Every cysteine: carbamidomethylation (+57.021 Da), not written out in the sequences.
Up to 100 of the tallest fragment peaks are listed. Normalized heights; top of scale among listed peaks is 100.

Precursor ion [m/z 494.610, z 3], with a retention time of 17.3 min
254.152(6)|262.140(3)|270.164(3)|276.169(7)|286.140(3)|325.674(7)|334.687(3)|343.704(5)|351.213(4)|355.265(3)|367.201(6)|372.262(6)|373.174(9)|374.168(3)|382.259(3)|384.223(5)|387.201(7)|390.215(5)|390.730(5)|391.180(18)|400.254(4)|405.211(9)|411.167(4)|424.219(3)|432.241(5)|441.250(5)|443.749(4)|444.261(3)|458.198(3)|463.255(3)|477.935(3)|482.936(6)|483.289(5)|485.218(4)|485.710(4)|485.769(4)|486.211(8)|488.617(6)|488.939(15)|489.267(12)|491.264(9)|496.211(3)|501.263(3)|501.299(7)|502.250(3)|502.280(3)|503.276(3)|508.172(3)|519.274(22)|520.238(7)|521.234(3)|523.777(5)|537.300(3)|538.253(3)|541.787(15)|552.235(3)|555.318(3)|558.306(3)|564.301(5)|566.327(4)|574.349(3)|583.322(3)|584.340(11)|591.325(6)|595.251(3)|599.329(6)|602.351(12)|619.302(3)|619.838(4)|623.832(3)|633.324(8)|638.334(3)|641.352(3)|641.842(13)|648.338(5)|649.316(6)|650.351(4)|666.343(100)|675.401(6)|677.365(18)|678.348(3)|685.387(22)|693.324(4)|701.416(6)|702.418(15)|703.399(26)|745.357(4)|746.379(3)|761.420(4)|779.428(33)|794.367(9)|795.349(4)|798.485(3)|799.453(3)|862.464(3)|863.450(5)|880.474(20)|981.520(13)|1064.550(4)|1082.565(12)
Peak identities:
y2	262.140
int FK	276.169
a4	372.262
y3-H2O	373.174
int FKE-H2O	387.201
y6^2+	390.215
y3	391.180
b4	400.254
int FKE	405.211
int TTIF	463.255
b5-H2O	483.289
parent-NH3^3+	488.939
y8^2+	491.264
y4-H2O	501.263
b5	501.299
y4-NH3	502.250
y4	519.274
int FKED	520.238
y9^2+	541.787
a6	574.349
b6-H2O	584.340
y10^2+	591.325
b6	602.351
y11-NH3^2+	633.324
y11^2+	641.842
y5-H2O	648.338
y5-NH3	649.316
y5	666.343
a7	675.401
y12^2+	677.365
b7-H2O	685.387
b7	703.399
y6-H2O	761.420
y6	779.428
b8-NH3	799.453
y7-H2O	862.464
y7-NH3	863.450
y7	880.474
y8	981.520
y9-H2O	1064.550
y9	1082.565
Matches:
1. KATVTTTIFKEDK, very strong
Modified residues: none | Chemical formula: C66H112N16O22 | Cleavages seen: 11 of 12 | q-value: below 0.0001 | Stretches of unproven order: D12-K13

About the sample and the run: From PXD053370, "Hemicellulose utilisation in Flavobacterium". The sample derives from Flavobacterium sp. F52. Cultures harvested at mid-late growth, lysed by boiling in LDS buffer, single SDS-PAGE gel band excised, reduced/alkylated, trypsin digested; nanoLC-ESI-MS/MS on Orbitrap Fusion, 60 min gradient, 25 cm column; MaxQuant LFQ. Recorded for this sample: strain: DSM2064 (UW101); material: whole cells; medium: minimal A medium with xyloglucan. Peptides were generated by digestion with trypsin. Spectra from Orbitrap Fusion.